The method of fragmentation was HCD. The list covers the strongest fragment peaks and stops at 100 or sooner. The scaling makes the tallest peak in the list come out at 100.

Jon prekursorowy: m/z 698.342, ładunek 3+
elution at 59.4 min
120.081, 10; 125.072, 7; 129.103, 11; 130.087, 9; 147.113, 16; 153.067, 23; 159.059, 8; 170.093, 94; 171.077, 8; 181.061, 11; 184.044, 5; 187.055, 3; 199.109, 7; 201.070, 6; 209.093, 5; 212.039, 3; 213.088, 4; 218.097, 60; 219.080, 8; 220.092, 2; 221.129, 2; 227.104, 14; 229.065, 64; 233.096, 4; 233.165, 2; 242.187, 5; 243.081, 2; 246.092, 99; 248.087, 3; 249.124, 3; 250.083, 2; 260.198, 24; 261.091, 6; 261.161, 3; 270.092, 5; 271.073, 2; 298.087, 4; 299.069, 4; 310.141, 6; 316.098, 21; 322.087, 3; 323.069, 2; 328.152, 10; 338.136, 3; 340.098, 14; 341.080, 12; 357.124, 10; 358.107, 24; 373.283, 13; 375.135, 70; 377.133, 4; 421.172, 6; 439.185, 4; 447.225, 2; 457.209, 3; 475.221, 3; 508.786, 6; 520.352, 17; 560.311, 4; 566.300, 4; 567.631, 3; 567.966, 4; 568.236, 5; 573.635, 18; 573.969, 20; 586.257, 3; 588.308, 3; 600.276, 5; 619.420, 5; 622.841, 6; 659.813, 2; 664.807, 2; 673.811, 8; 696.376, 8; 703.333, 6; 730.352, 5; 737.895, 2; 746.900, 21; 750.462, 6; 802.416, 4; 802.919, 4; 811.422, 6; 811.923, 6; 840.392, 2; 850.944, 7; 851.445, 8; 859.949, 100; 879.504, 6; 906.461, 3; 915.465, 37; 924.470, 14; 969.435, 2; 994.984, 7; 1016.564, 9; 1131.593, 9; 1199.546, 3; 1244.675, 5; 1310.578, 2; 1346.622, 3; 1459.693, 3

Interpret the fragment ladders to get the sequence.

Given a precursor m/z of 698.342 and a charge of 3+, the neutral mass equals 2092.004 Da.

y series, C-terminal end first, starting from the mass of water plus a proton (19.018):
y1 147.113: +128.095 = K
y2 260.198: +113.085 = L/I
y3 373.283: +113.085 = L/I
y4 520.352: +147.069 = F
y5 619.420: +99.068 = V
y6 750.462: +131.042 = M
y7 879.504: +129.042 = E
y8 1016.564: +137.060 = H
y9 1131.593: +115.029 = D
y10 1244.675: +113.082 = L/I
Last y ion to MH+: 848.34 = a gap (residues unknown)

The b-ion series, read from the N-terminus, with a start of 1.007 (one proton):
b2 246.092: +245.085 = possibly M + N (order not shown)
b3 375.135: +129.043 = E

Joining the ladders at b 375.135 and y 1244.675: 474.21 = a gap (residues unknown)

These singly charged ions give only part of the sequence: [245.085 Da]E[474.21 Da]LDHEMVFLLK. L = Leu or Ile.

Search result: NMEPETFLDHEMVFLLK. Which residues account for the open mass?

Gap 245.085 -> NM (245.083)
Gap 474.21 -> PETF (474.211)
Calculated mass 2092.001 Da; observed 2092.004 Da.

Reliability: 99%
Assigned peaks: 120.08 -> F immonium | 129.10 -> y1-H2O | 130.09 -> y1-NH3 | 147.11 -> y1 | 199.11 -> internal EP-CO | 209.09 -> internal EP-H2O | 218.10 -> a2 | 221.13 -> internal TF-CO | 227.10 -> internal EP | 229.07 -> b2-NH3 | 233.10 -> internal ME-CO | 233.17 -> internal FL-CO | 242.19 -> y2-H2O | 243.08 -> internal ME-H2O | 246.09 -> b2 | 249.12 -> internal TF | 260.20 -> y2 | 261.09 -> internal ME | 261.16 -> internal FL | 310.14 -> internal PET-H2O | 328.15 -> internal PET | 357.12 -> b3-H2O | 358.11 -> b3-NH3 | 373.28 -> y3 | 375.14 -> b3 | 475.22 -> internal PETF | 508.79 -> y8++ | 520.35 -> y4 | 566.30 -> y9++ | 573.64 -> y14+++ | 573.97 -> y14+++ M+1 | 588.31 -> internal PETFL | 619.42 -> y5 | 622.84 -> y10++ | 696.38 -> y11++ | 703.33 -> internal PETFLD | 737.90 -> y12-H2O++ | 746.90 -> y12++ | 750.46 -> y6 | 802.42 -> y13-H2O++ | 802.92 -> y13-H2O++ M+1 | 811.42 -> y13++ | 811.92 -> y13++ M+1 | 850.94 -> y14-H2O++ | 851.45 -> y14-H2O++ M+1 | 859.95 -> y14++ | 879.50 -> y7 | 915.47 -> y15-H2O++ | 924.47 -> y15++ | 1016.56 -> y8 | 1131.59 -> y9 | 1244.68 -> y10